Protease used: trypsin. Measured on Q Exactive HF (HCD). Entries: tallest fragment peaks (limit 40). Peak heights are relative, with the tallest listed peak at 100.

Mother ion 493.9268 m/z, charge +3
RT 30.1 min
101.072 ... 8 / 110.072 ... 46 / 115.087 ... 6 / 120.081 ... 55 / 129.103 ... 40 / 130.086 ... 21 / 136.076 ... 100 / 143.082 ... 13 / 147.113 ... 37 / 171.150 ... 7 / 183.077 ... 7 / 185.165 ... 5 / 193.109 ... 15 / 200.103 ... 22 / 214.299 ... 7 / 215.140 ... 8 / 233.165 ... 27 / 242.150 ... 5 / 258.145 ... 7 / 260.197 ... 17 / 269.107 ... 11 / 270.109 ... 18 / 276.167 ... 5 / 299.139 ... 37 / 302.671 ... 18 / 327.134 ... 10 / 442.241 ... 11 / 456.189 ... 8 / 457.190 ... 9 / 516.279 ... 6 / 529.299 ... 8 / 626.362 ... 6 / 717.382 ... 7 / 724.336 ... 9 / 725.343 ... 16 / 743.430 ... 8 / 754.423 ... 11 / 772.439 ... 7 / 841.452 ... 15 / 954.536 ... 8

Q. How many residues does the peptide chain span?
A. Length: 14 residues.

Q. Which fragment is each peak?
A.
101.072  imm Q
110.072  imm H
115.087  internal AA-CO
129.103  y(1)-H2O
130.086  y(1)-NH3
136.076  imm Y
143.082  internal AA
147.113  y(1)
200.103  internal AQ
242.150  internal QL
258.145  internal LSG
299.139  a(2)
327.134  b(2)
442.241  y(4)
626.362  y(6)
754.423  y(8)
841.452  y(9)
954.536  y(10)

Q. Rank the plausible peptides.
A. YYAQLSGAAIHSAK
Match probability: 0.99
Not ruled out: nothing close

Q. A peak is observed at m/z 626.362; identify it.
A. The peak at m/z 626.362 is the ion y(6), which here means the last 6 residues (AIHSAK), charge 1+.

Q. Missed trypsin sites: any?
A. No missed sites.